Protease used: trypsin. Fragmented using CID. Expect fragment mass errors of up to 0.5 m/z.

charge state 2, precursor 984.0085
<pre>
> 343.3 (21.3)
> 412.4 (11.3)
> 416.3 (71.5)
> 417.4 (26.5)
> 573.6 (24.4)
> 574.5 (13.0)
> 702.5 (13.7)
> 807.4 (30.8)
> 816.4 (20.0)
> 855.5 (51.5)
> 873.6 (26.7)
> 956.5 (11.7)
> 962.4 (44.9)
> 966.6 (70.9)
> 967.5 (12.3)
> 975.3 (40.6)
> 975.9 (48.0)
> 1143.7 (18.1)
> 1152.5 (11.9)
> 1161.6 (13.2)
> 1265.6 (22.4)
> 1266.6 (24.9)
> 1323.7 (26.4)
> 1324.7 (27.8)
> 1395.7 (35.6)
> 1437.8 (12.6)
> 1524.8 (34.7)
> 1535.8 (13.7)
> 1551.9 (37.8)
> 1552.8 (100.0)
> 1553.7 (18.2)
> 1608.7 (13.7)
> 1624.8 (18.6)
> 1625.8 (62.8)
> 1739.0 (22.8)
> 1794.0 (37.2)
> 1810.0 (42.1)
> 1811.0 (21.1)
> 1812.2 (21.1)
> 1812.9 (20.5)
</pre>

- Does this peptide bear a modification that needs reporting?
  Modified: yes (a TMT 6/10/11-plex tag on the N-terminus).

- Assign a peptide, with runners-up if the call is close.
    (+229.16)-LTEENGTWYLDQIR [confident]

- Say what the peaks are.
  416.3	y3+ or a2+
855.5	b6-H2O+
975.9	prec-NH3++
975.3	prec-H2O++
1551.9	b11+
807.4	y6+
873.6	b6+
1323.7	b9+
573.6	b3+
1265.6	y10+
343.3	b1+
816.4	b5+
1624.8	y13+
1143.7	b8-NH3+
702.5	b4+
956.5	b7-H2O+